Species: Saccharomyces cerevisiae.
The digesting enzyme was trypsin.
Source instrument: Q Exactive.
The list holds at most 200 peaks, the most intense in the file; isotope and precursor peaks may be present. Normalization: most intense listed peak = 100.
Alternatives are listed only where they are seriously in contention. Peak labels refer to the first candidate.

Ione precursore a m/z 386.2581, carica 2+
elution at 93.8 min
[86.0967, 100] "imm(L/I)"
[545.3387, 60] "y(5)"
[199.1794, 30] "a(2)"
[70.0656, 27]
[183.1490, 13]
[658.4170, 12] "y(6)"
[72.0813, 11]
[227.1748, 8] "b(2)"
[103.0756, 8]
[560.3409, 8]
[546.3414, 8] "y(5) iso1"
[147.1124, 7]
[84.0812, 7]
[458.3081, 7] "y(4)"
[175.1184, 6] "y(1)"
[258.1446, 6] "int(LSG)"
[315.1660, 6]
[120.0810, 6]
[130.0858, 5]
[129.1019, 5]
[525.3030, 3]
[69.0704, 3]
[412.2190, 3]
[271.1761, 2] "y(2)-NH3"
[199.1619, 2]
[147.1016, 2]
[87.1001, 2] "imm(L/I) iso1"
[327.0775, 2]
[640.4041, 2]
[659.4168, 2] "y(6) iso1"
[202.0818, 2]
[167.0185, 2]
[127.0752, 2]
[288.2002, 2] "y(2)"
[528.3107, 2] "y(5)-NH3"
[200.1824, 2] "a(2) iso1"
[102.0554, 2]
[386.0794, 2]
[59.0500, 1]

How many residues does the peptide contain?
7 residues.

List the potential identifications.
ILSGLLR
ID confidence: highly likely, 95%
Other possibilities: none in contention

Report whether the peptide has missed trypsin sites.
None were missed.

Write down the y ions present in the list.
y1, y2, y4, y5 and y6.

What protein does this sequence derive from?
Pre-tRNA-processing protein PTA1 (PTA1, Q01329), residues 253 to 259.